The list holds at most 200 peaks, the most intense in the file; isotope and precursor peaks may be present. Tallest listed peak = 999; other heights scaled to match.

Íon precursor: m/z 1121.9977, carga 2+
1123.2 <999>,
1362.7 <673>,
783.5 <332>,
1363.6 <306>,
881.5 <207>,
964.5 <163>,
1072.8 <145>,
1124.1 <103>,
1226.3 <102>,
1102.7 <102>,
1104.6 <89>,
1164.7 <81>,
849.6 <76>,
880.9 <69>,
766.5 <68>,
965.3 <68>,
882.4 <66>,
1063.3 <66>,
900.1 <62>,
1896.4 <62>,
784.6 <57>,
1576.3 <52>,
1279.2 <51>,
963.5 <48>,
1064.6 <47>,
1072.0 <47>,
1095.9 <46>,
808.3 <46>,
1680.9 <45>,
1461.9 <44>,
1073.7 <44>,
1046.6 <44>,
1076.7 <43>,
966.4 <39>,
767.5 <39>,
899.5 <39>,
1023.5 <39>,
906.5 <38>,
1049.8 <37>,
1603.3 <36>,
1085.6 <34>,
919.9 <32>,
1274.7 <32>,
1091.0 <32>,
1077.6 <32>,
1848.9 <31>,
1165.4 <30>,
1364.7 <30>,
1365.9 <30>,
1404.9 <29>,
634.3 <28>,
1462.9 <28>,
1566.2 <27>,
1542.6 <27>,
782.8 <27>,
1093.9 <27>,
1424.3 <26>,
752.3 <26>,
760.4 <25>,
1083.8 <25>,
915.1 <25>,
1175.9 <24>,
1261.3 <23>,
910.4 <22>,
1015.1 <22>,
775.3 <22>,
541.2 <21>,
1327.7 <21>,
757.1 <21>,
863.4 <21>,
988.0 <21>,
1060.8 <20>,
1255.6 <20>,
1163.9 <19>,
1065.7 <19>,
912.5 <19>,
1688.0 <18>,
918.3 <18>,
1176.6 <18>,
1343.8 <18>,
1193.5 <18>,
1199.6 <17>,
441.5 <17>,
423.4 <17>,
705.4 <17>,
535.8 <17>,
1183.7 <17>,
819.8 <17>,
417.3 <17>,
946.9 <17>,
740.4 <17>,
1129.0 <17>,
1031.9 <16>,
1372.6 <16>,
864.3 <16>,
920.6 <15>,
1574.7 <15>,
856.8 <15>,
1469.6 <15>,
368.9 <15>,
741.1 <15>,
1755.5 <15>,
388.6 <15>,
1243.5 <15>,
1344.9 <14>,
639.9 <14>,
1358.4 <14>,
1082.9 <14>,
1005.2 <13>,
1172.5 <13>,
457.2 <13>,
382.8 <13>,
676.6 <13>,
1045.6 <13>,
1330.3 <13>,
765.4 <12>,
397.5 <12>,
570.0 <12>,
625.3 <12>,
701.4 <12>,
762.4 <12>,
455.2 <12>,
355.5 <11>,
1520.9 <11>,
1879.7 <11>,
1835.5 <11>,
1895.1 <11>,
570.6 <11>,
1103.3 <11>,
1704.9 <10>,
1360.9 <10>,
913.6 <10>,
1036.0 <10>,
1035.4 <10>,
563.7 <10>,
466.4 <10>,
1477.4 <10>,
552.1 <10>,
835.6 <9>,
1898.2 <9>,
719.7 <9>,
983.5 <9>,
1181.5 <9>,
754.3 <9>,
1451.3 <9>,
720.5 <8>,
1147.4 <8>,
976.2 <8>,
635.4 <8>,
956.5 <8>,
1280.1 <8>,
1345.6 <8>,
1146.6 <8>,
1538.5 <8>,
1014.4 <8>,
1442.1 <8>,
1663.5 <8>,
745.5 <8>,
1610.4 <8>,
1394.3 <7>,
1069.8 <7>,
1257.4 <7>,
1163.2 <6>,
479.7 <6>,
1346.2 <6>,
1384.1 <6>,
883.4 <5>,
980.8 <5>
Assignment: S(ph)IEEENVPTTVDSGAADTTVK
Probability correct: 99%
Elemental formula: C89H148N23O42P | Theoretical neutral mass: 2241.9890 Da | Protein: Histone H1.2 (At2g30620, P26569) | Protein's organism: Arabidopsis thaliana | Observed mass: 2241.981 Da
Annotated peaks:
634.3  y6
635.4  y6 M+1
705.4  y7
783.5  b7-H3PO4
784.6  b7-H3PO4 M+1
849.6  y9
863.4  b7-H2O
881.5  b7
882.4  b7 M+1
964.5  y10
1046.6  y11-NH3
1063.3  y11
1164.7  y12
1362.7  y14
1363.6  y14 M+1

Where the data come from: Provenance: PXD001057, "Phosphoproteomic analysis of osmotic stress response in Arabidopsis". Species: Arabidopsis thaliana. The study identifies Arabidopsis proteins whose phosphorylation changes quickly after hyperosmotic stress (5 min of 0.3 M mannitol). Discovery runs used reciprocal 15N metabolic labeling, each run mixing a treated and a control sample. SCX fractions of the soluble fraction were TiO2-enriched and analysed on an LTQ Orbitrap; targeted SRM validation was done separately. Seedlings grown in liquid culture 10 d with 14N or 15N nitrogen; mixed 1:1 (treated/control); soluble proteins methanol/chloroform precipitated, trypsin digested, SCX fractionated, TiO2 phosphopeptide enrichment, LC-MS/MS on LTQ Orbitrap. Conditions of this sample: strain: Columbia-0; genotype: wild type; time: 10 d growth, 5 min treatment; medium: modified Murashige and Skoog liquid medium with 1% sucrose; extract: soluble fraction, phosphopeptides enriched by TiO2; fraction: SCX fraction 3. What were the spectra measured on? LTQ Orbitrap. Fragment masses are of low resolution, good to about 0.5 m/z.